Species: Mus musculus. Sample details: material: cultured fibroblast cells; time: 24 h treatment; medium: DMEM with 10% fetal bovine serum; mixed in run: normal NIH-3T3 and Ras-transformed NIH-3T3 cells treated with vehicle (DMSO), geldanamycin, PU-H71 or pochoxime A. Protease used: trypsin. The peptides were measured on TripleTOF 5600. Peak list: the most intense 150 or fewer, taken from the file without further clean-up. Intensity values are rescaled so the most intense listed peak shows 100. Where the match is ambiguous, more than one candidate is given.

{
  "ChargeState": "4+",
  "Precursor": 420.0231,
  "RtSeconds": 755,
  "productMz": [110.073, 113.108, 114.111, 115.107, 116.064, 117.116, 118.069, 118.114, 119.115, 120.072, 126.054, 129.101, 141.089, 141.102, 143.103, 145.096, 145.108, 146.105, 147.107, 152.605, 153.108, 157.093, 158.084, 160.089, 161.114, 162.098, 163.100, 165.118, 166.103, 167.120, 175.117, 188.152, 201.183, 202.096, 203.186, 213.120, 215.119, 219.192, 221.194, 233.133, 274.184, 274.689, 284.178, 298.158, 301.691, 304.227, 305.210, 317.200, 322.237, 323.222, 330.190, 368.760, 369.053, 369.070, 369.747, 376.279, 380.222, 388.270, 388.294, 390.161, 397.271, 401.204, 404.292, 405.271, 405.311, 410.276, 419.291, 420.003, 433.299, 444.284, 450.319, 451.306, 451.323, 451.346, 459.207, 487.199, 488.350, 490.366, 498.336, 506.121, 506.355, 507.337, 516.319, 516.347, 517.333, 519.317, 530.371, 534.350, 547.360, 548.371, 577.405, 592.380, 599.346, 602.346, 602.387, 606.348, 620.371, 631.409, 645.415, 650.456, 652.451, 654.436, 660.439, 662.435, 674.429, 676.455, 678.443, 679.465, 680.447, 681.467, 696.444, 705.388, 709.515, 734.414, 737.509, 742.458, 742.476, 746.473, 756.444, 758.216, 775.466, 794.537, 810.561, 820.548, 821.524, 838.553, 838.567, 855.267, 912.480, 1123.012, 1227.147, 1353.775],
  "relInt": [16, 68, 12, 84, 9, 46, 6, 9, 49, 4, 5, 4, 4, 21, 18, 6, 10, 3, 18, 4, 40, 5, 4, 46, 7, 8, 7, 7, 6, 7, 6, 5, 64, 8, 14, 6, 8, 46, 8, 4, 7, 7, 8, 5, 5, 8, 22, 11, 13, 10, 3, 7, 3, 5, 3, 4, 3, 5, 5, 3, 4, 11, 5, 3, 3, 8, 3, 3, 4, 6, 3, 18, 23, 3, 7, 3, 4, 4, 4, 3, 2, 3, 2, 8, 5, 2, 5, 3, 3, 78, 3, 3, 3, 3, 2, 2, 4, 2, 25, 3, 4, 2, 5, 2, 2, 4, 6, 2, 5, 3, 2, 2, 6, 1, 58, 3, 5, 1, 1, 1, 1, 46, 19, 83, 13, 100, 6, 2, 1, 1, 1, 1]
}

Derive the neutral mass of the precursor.
Computed: 1676.063 Da. Method: (m/z − 1.00728) × 4.

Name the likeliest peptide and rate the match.
(+304.21)-TK(+304.21)PPPPK(+304.21) (0.98)

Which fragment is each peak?
113.108 reporter ion
114.111 reporter ion
115.107 reporter ion
117.116 reporter ion
118.114 reporter ion
119.115 reporter ion
274.689 y2 2+
323.222 y3 2+
451.323 y1
548.371 y2
645.415 y3
742.476 y4
810.561 a2
820.548 b2-H2O
821.524 b2-NH3
838.567 b2

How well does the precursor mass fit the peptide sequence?
m/z calculated: 420.0261. Resulting error: -7.1 ppm.

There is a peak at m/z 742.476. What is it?
Peak at m/z 742.476, assigned y4: the last 4 residues (PPPK), charge 1+.